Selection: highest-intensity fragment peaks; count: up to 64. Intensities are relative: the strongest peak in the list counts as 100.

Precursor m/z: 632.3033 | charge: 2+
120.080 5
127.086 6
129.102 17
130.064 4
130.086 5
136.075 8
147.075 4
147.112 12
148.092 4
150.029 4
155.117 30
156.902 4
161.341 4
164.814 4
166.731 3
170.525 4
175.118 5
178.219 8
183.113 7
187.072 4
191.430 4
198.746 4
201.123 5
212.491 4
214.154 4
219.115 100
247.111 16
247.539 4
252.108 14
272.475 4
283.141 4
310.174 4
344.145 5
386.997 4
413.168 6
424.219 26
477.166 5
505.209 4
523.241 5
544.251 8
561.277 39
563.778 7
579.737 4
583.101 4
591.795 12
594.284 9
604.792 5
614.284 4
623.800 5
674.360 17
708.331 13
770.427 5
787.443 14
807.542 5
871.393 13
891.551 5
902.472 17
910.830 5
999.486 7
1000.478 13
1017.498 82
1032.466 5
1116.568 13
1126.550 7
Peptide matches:
1. M(ox)VN(deam)DLIHNYK: 0.99
Elemental formula: C55H86N14O18S
Share of listed intensity explained: 64%
Bonds covered: 9 of 9
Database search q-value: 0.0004
Annotation: a(2) at 219.115 | y(8) at 1017.498 | y(4) at 561.277 | y(3) at 424.219 | y(7) at 902.472 | y(1)-18 at 129.102 | y(5) at 674.360 | b(2) at 247.111 | y(6) at 787.443 | internal-HN at 252.108 | y(8)-17 at 1000.478 | y(9) at 1116.568 | y(1) at 147.112 | imm Y at 136.075 | y(4)-17 at 544.251 | y(8)-18 at 999.486 | b(2)-64 at 183.113 | b(4)-64 at 413.168 | y(1)-17 at 130.086 | b(4) at 477.166 | internal-N(deam)DL at 344.145 | y(2) at 310.174

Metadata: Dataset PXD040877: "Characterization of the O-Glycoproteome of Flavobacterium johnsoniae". This sample is of Flavobacterium johnsoniae UW101 origin. Peptides were generated by digestion with trypsin. Acquired on Orbitrap Fusion Lumos.